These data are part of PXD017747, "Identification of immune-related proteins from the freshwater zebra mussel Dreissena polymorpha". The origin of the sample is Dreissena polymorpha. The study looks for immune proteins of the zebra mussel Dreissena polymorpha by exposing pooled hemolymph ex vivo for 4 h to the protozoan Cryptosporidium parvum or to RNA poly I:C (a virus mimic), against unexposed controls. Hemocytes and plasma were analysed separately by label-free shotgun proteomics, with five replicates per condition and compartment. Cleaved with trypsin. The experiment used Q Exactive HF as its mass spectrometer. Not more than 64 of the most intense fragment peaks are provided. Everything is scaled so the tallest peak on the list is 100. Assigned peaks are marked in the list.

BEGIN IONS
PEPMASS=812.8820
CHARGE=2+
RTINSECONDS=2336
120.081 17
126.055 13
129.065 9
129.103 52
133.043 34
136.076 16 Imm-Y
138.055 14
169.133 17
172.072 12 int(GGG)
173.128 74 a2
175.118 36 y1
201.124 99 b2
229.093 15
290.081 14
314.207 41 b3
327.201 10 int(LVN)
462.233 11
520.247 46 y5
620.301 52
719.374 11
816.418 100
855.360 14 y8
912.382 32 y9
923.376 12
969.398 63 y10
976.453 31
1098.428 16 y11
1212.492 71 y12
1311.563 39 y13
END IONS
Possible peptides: {"TVLVNEGGGYDSNSGR": "99%"}
Modified residues: none
Elemental formula: C66H105N21O27
Monoisotopic mass: 1623.7489 Da
Matched intensity: 59%
Protein's organism: Dreissena polymorpha